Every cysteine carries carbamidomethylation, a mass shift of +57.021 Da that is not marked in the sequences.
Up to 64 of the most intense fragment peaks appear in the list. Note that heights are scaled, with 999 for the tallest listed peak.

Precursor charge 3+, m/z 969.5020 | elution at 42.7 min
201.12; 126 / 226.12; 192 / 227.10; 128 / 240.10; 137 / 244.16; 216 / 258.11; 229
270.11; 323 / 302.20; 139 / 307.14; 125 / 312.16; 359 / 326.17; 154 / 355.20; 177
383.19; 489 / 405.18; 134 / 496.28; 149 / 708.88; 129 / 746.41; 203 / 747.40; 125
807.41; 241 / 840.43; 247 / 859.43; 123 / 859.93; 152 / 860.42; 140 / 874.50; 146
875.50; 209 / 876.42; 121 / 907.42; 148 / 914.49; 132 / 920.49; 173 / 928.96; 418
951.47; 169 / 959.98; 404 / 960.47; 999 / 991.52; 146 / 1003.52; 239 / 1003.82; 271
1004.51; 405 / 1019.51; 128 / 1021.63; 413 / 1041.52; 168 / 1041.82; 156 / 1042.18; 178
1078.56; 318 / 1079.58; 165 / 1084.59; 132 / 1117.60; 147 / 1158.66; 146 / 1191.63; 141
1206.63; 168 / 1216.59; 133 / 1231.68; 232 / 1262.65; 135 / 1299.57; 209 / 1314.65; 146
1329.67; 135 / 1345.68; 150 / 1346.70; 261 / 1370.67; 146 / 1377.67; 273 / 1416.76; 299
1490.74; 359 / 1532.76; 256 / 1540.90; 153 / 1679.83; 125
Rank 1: (+26.02)-VADALTTAAGHLDDLPGALSALSDLHAHK - 35% or something else - 65%
Observed mass: 2905.484 Da
Peak labels: 807.41: y7 | 920.49: y8 | 991.52: y9 | 1078.56: y10 | 1416.76: y14 | 708.88: y14 2+ | 312.16: b3 | 383.19: b4 | 496.28: b5 | 1262.65: b13 | 1377.67: b14 | 1490.74: b15 | 1346.70: y27-H2O 2+ | 226.12: internal PGA | 258.11: internal ADA | 326.17: internal DLP

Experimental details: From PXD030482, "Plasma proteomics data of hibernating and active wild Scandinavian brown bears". The sample was sourced from Ursus arctos arctos. EDTA plasma denatured with deoxycholate, reduced, alkylated, 50K MWCO filtration, permeate trypsin digested, StageTip desalted; nanoLC (C18, 60 min gradient) Q Exactive HF, data-dependent top-20 HCD, positive mode. Sample conditions: material: blood plasma (EDTA); extract: 50K MWCO filter permeate. Cleaved with trypsin. Setup: Q Exactive HF, HCD.